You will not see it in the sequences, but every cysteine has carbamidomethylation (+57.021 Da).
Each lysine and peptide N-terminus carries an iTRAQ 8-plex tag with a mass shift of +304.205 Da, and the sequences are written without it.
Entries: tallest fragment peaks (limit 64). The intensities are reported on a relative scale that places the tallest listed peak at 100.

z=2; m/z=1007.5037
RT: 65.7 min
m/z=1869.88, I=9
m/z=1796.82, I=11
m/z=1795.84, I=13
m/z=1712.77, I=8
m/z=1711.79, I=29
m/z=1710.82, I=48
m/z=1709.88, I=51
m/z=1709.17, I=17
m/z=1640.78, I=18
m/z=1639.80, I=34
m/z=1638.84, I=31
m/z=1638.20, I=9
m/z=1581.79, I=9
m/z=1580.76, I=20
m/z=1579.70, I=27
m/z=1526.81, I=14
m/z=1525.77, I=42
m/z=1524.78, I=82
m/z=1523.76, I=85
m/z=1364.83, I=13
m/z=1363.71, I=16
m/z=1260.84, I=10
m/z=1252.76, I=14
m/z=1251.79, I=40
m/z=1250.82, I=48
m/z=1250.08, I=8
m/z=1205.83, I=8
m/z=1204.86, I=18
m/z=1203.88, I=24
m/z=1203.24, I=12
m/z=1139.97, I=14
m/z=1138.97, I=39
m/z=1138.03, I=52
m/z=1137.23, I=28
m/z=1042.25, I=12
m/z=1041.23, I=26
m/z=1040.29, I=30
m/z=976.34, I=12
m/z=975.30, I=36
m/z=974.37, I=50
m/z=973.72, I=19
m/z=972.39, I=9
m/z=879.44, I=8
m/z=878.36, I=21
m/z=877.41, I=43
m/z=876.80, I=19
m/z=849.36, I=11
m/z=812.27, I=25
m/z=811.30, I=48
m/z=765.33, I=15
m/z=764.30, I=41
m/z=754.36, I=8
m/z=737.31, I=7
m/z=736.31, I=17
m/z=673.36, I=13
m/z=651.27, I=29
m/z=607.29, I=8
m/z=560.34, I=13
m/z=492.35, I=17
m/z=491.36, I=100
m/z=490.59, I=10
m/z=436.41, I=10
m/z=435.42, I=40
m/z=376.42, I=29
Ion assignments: 376.42 = b_1, 435.42 = y_3, 436.41 = y_3 M+1, 491.36 = b_2, 492.35 = b_2 M+1, 560.34 = y_9-H2O^2, 607.29 = y_5, 651.27 = b_3, 673.36 = y_11-H2O^2, 736.31 = a_4 or y_6-H2O, 754.36 = y_6, 764.30 = b_4, 765.33 = b_4 M+1, 811.30 = y_7, 812.27 = y_7 M+1, 849.36 = a_5, 877.41 = b_5, 878.36 = b_5 M+1, 974.37 = y_8, 975.30 = y_8 M+1, 1040.29 = b_6, 1250.82 = y_10, 1251.79 = y_10 M+1, 1260.84 = b_8, 1363.71 = y_11, 1364.83 = y_11 M+1, 1523.76 = y_12, 1524.78 = y_12 M+1, 1579.70 = b_11, 1580.76 = b_11 M+1, 1638.84 = y_13, 1639.80 = y_13 M+1
What it could be: {"ADCILYYGFGDIFR": 0.99}
Modifications: only the fixed ones
Chemical formula: C87[13C]7H136N21[15N]O25S
Error: -2.2 ppm
Explained intensity: 62%
Bond coverage: 10 of 13
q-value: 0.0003
Precursor neutral mass: 2012.993 Da
Order taken from the database: G10-D11, I12-R14

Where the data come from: Sample organism: Rattus rattus. Experimental condition: material: INS-1E insulinoma cells; strain: INS-1E. Proteins were digested with trypsin. Instrument: LTQ Orbitrap Velos, CID. Low-resolution MS/MS; allow 0.5 m/z on fragment masses.